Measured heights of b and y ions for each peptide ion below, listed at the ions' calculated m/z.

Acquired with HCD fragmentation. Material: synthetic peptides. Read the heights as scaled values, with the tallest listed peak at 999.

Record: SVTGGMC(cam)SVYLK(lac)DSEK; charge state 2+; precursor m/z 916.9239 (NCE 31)
- 147.11	463 <y1>
- 187.11	999 <b2>
- 276.16	441 <y2>
- 288.16	178 <b3>
- 363.19	334 <y3>
- 402.20	199 <b5>
- 478.21	456 <y4>
- 527.28	58 <y8++>
- 533.24	101 <b6>
- 678.33	816 <y5>
- 791.41	598 <y6>
- 823.87	186 <y14++>
- 843.87	167 <b15++>
- 879.37	41 <b9>
- 954.48	958 <y7>
- 1053.55	379 <y8>
- 1140.58	394 <y9>
- 1488.67	198 <y12>
- 1545.69	169 <y13>

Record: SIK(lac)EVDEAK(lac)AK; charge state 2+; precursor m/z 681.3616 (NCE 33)
- 147.11	329 <y1>
- 201.12	131 <b2>
- 218.15	175 <y2>
- 401.24	347 <b3>
- 418.27	294 <y3>
- 489.30	244 <y4>
- 530.28	90 <b4>
- 581.30	253 <y9++>
- 608.31	65 <b10++>
- 618.35	244 <y5>
- 733.37	638 <y6>
- 832.44	999 <y7>
- 944.46	85 <b8>
- 961.48	831 <y8>
- 1161.60	649 <y9>

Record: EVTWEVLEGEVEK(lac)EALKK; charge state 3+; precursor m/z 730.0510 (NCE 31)
- 147.11	999 <y1>
- 229.12	786 <b2>
- 275.21	148 <y2>
- 330.17	287 <b3>
- 516.25	565 <b4>
- 573.32	97 <y9++>
- 588.37	58 <y5>
- 666.36	173 <y11++>
- 722.90	417 <y12++>
- 772.43	442 <y13++>
- 788.49	261 <y6>
- 836.95	849 <y14++>
- 917.53	278 <y7>
- 929.99	628 <y15++>
- 957.47	38 <b16++>
- 1145.64	224 <y9>
- 1202.66	745 <y10>
- 1331.71	105 <y11>
- 1444.79	455 <y12>
- 1543.86	110 <y13>

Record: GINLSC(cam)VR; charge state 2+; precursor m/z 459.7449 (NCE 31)
- 171.11	414 <b2>
- 175.12	450 <y1>
- 274.19	64 <y2>
- 285.16	347 <b3>
- 317.67	4 <y5++>
- 434.22	124 <y3>
- 485.27	43 <b5>
- 521.25	851 <y4>
- 634.33	446 <y5>
- 748.38	999 <y6>

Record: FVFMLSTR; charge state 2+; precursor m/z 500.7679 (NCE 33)
- 175.12	133 <y1>
- 247.14	189 <b2>
- 276.17	22 <y2>
- 363.20	98 <y3>
- 394.21	34 <b3>
- 476.28	231 <y4>
- 607.32	288 <y5>
- 754.39	999 <y6>
- 853.46	78 <y7>

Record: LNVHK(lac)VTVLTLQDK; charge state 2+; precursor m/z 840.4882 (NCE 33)
- 147.11	509 <y1>
- 228.13	807 <b2>
- 262.14	840 <y2>
- 327.20	135 <b3>
- 390.20	467 <y3>
- 464.26	721 <b4>
- 482.28	166 <b8++>
- 503.28	429 <y4>
- 589.35	86 <b10++>
- 604.33	643 <y5>
- 664.38	952 <b5>
- 677.39	802 <y11++>
- 717.41	435 <y6>
- 726.92	181 <y12++>
- 763.45	676 <b6>
- 816.48	197 <y7>
- 864.49	319 <b7>
- 917.53	723 <y8>
- 963.56	522 <b8>
- 1016.60	999 <y9>
- 1076.65	387 <b9>
- 1177.69	126 <b10>
- 1216.71	696 <y10>
- 1353.77	253 <y11>

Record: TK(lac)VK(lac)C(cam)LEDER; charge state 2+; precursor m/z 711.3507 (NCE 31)
- 175.12	705 <y1>
- 302.17	999 <b2>
- 304.16	638 <y2>
- 401.24	541 <b3>
- 419.19	76 <y3>
- 548.23	132 <y4>
- 601.36	64 <b4>
- 661.32	89 <y5>
- 1003.51	18 <b7>
- 1120.53	43 <y8>

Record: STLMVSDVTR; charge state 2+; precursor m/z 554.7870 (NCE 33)
- 175.12	85 <y1>
- 189.09	191 <b2>
- 276.17	28 <y2>
- 302.17	233 <b3>
- 375.24	228 <y3>
- 433.21	49 <b4>
- 490.26	88 <y4>
- 532.28	8 <b5>
- 577.29	732 <y5>
- 676.36	999 <y6>
- 807.40	980 <y7>
- 920.49	413 <y8>